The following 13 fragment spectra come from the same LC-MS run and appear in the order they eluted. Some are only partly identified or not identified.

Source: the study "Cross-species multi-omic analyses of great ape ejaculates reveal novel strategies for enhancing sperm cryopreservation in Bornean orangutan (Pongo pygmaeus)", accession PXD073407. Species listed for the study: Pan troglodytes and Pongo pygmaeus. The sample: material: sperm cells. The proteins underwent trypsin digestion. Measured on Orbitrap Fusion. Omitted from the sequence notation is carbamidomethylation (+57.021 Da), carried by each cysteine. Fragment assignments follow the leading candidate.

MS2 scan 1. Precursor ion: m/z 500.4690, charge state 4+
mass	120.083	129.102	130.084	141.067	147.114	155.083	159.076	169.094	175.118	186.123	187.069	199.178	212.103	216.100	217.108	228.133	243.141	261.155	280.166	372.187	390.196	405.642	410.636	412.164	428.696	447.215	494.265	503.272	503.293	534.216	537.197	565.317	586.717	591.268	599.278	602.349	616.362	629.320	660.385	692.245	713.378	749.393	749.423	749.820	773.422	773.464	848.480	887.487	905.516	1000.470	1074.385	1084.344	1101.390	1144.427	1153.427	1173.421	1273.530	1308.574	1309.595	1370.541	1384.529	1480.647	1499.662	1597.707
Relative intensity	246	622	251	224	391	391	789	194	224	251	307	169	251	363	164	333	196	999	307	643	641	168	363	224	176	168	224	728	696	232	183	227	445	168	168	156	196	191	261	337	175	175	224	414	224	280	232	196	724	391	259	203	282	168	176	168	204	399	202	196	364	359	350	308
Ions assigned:
- imm(F), 120.083
- y(1)-H2O, 129.102
- y(1)-NH3, 130.084
- y(1), 147.114
- a(2), 159.076
- b(2), 187.069
- y(4)-H2O 2+, 243.141
- y(2), 261.155
- y(3)-H2O, 372.187
- y(3), 390.196
- y(16) 4+, 428.696
- y(4), 503.272
- y(5), 616.362
- y(6)-NH3, 713.378
- y(14) 2+, 749.820
- b(11)-NH3, 1084.344
- b(11), 1101.390
- y(12)-H2O, 1308.574
- y(14)-H2O, 1480.647
- y(15), 1597.707
Ranked matches:
  DATNVGDEGGFAPNILENK with a calcium ion in place of two protons (+37.947 Da) (unlocalised) | low

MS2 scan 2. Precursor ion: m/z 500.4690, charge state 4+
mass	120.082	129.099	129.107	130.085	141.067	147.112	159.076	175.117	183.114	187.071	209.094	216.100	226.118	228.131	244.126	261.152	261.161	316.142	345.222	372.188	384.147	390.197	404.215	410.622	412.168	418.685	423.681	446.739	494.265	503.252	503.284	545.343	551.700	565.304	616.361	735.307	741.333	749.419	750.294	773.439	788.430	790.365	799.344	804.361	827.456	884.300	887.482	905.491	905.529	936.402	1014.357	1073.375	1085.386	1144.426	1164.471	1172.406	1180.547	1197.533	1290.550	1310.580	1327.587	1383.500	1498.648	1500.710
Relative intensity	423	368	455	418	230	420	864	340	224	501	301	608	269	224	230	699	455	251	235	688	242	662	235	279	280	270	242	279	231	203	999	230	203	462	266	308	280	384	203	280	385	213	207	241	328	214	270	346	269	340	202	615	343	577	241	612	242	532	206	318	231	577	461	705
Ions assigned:
- imm(F), 120.082
- y(1)-NH3, 130.085
- y(1), 147.112
- a(2), 159.076
- b(2), 187.071
- y(2)-NH3, 244.126
- y(2), 261.152
- y(3)-H2O, 372.188
- b(4)-H2O, 384.147
- y(3), 390.197
- y(4), 503.284
- y(5), 616.361
- y(15)-H2O 2+, 790.365
- y(15) 2+, 799.344
- y(7), 827.456
- b(12), 1172.406
- b(14), 1383.500
- y(14), 1498.648
Ranked matches:
  DATNVGDEGGFAPNILENK with a calcium ion in place of two protons (+37.947 Da) (unlocalised) | low

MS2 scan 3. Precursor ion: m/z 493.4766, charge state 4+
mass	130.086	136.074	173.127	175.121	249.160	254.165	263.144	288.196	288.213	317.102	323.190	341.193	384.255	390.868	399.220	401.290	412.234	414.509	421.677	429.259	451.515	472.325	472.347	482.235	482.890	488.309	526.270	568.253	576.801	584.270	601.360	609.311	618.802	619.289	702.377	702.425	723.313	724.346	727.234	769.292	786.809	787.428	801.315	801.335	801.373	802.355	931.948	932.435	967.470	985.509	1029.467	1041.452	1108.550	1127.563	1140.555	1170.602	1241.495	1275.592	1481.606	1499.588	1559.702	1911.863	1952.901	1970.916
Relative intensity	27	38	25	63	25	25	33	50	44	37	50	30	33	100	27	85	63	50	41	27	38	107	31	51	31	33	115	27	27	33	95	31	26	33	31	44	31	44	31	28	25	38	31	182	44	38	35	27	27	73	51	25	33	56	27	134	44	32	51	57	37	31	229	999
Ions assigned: nothing assigned
Ranked matches: no peptide assigned

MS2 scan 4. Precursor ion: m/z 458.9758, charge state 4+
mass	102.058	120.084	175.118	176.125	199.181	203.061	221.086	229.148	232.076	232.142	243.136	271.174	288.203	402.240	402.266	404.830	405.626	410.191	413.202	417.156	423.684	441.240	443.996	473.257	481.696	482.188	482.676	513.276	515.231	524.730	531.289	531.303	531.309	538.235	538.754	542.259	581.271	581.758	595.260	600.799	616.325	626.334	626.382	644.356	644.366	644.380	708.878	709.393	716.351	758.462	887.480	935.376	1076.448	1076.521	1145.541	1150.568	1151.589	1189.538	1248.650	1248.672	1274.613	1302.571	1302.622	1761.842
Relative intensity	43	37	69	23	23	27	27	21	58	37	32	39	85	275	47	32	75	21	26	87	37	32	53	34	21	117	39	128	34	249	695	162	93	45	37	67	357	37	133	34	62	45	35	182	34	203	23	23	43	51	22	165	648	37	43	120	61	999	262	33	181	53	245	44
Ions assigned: nothing assigned
Ranked matches: no peptide assigned

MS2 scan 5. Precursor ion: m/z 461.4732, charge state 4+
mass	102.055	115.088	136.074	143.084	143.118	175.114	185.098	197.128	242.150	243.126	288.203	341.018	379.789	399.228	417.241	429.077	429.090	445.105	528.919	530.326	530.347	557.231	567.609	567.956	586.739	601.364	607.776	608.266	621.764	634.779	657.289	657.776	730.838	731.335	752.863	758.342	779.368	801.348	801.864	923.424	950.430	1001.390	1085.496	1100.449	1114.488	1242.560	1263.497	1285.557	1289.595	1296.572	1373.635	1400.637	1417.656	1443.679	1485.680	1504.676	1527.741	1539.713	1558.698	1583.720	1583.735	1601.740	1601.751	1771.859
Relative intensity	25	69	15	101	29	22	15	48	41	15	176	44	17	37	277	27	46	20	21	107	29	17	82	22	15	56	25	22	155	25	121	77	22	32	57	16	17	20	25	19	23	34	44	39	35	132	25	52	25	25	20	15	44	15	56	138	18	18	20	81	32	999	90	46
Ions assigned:
- imm(E), 102.055
- a(2), 115.088
- imm(Y), 136.074
- b(2), 143.084
- b(3), 242.150
- y(2), 288.203
- y(3)-H2O, 399.228
- y(3), 417.241
- y(4), 530.326
- y(5), 601.364
- y(14) 2+, 752.863
- y(11), 1289.595
- y(13)-NH3, 1400.637
- y(13), 1417.656
- y(14), 1504.676
- y(15)-H2O, 1583.735
- y(15), 1601.751
- y(17), 1771.859
Ranked matches:
  AAVPSGASTGIYEALELR plus a calcium ion in place of two protons (+37.947 Da), site not determined | high

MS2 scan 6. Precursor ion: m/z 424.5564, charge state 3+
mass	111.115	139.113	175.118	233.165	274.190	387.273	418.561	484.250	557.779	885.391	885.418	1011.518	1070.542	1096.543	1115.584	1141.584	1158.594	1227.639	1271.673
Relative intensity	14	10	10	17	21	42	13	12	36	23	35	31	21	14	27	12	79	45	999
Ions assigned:
- y(1), 175.118
- a(2), 233.165
- y(2), 274.190
- y(3), 387.273
- p-H2O 3+, 418.561
- b(8), 885.391
- y(9), 1011.518
- y(10), 1158.594
- p, 1271.673
Ranked matches:
  IFGVTTLDIVR plus a calcium ion in place of two protons (+37.947 Da), site not determined | high

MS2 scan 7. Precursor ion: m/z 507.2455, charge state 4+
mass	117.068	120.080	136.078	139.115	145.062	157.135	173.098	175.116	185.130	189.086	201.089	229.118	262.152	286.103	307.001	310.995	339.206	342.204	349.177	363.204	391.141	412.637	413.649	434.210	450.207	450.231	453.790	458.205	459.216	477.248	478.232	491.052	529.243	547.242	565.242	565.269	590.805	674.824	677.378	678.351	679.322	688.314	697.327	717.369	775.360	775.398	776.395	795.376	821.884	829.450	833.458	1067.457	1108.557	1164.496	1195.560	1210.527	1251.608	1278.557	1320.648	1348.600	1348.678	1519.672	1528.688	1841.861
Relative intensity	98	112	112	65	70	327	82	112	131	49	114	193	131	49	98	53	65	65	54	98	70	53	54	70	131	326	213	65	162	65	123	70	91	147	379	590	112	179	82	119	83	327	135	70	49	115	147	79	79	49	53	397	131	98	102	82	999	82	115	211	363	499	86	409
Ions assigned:
- imm(Y), 136.078
- a(2), 157.135
- y(3)-H2O 2+, 173.098
- y(1), 175.116
- b(2), 185.130
- int ST, 189.086
- int LD, 229.118
- y(2), 262.152
- y(3), 363.204
- y(4), 450.231
- y(5)-H2O, 547.242
- y(5), 565.269
- y(6), 678.351
- y(13) 2+, 717.369
- y(7), 775.398
- b(12), 1251.608
- y(12), 1320.648
- b(13), 1348.678
- y(17), 1841.861
Ranked matches:
  AIAELGIYPAVDPLDSTSR, carrying a potassium ion in place of a proton (+37.956 Da) at an undetermined site | high

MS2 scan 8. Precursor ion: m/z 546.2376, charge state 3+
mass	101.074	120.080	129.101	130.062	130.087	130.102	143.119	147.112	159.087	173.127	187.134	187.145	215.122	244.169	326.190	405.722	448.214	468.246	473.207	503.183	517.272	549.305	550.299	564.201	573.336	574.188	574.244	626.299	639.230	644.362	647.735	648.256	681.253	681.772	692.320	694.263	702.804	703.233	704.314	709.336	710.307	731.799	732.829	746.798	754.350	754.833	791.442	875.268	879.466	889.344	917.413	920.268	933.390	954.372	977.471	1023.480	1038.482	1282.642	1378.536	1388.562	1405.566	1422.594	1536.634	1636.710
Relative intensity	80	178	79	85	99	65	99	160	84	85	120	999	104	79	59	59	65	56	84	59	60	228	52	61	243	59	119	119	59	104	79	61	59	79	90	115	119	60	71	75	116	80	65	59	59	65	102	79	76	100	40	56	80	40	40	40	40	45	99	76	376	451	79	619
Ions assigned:
- imm(F), 120.080
- y(1)-H2O, 129.101
- y(1)-NH3, 130.087
- y(1), 147.112
- a(2), 187.145
- y(7) 2+, 448.214
- y(5), 549.305
- y(9) 2+, 574.244
- y(6)-NH3, 692.320
- y(11)-H2O 2+, 702.804
- y(6), 709.336
- y(11)-NH3, 1405.566
- y(11), 1422.594
Ranked matches:
  TIQFVDWCPTGFK plus a potassium ion in place of a proton (+37.956 Da), site not determined | high

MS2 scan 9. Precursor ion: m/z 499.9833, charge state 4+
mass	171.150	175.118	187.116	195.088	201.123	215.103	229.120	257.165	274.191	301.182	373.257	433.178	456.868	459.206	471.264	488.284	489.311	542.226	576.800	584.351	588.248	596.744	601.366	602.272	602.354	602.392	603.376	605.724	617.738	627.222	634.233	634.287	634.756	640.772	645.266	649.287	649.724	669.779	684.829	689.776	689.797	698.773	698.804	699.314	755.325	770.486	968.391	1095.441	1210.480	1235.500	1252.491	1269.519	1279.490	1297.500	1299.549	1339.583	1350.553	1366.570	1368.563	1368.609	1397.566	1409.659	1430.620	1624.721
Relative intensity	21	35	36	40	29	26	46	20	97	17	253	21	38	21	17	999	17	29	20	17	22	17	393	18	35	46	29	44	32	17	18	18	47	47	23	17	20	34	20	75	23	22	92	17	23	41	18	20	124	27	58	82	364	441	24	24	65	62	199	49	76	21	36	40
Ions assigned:
- y(1), 175.118
- b(2), 195.088
- int LD-CO, 201.123
- int VD, 215.103
- int LD, 229.120
- y(2)-NH3, 257.165
- y(2), 274.191
- y(5) 2+, 301.182
- y(3), 373.257
- b(4), 459.206
- y(4)-NH3, 471.264
- y(4), 488.284
- y(5)-NH3, 584.351
- b(5), 588.248
- b(11)-H2O 2+, 596.744
- y(5), 601.366
- b(6), 645.266
- b(13)-H2O 2+, 689.797
- b(13) 2+, 698.804
- b(14) 2+, 755.325
- b(10), 1095.441
- b(11), 1210.480
- a(12), 1269.519
- b(12)-H2O, 1279.490
- b(12), 1297.500
- b(15), 1624.721
Ranked matches:
  GHYTEGAELVDSVLDVVR with a potassium ion in place of a proton (+37.956 Da) (unlocalised) | high

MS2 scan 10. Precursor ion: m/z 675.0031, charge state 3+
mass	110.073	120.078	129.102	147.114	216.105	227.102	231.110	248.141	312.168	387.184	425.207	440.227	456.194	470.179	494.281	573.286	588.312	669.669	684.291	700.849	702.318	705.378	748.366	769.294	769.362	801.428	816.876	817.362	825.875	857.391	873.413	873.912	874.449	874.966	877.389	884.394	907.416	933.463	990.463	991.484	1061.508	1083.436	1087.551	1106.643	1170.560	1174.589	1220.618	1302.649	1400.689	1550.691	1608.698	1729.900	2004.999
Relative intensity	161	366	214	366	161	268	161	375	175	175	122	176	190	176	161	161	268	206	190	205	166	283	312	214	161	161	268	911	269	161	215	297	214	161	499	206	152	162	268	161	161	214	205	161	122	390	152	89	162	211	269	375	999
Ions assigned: nothing assigned
Ranked matches: none found

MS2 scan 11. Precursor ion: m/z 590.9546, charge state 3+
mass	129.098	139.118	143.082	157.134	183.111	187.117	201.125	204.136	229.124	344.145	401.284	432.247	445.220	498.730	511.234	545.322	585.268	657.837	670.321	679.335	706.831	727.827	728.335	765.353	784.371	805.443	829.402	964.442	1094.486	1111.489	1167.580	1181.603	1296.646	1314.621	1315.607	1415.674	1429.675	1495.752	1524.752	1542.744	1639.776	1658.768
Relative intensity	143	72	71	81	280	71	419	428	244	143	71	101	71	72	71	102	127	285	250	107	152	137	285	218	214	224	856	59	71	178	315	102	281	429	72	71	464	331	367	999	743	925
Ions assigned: nothing assigned
Ranked matches: none found

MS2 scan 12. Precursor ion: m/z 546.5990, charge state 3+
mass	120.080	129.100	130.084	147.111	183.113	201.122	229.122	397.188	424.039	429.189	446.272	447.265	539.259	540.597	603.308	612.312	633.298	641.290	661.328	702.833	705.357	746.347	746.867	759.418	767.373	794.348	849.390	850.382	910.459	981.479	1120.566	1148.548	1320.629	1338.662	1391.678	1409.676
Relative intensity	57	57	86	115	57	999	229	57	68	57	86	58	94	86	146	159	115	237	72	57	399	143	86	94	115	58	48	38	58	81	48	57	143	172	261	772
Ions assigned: nothing assigned
Ranked matches: none found

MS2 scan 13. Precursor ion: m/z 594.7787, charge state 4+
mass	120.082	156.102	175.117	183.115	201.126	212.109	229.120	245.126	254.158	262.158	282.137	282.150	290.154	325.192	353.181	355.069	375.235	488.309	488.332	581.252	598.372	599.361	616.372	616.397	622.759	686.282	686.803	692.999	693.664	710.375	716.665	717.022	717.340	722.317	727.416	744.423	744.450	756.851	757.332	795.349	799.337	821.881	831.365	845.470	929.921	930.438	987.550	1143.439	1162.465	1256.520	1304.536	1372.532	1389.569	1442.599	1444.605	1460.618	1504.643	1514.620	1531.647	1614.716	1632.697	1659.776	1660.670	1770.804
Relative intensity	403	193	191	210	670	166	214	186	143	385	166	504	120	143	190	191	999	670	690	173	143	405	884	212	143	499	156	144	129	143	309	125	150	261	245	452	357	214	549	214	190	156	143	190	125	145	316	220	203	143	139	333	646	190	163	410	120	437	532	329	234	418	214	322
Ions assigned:
- imm(F), 120.082
- y(1), 175.117
- a(2), 201.126
- b(2), 229.120
- y(2)-NH3, 245.126
- b(3)-H2O, 282.150
- b(4)-H2O, 353.181
- y(3), 375.235
- y(5)-H2O, 598.372
- y(5)-NH3, 599.361
- y(5), 616.372
- y(6)-NH3, 727.416
- y(6), 744.423
- y(14) 2+, 756.851
- y(15)-NH3 2+, 821.881
- y(7), 845.470
- y(17) 2+, 929.921
- y(9), 987.550
- b(11)-H2O, 1143.439
- b(12)-H2O, 1256.520
- b(13)-NH3, 1372.532
- b(13), 1389.569
- b(14)-H2O, 1442.599
- b(14), 1460.618
- b(15)-NH3, 1514.620
- b(15), 1531.647
- b(16), 1632.697
- y(15), 1659.776
- y(16)-NH3, 1770.804
Ranked matches:
  EVAAFAQFGSDLDAATQQLLSR and a calcium ion in place of two protons (+37.947 Da), position not fixed by the fragments | high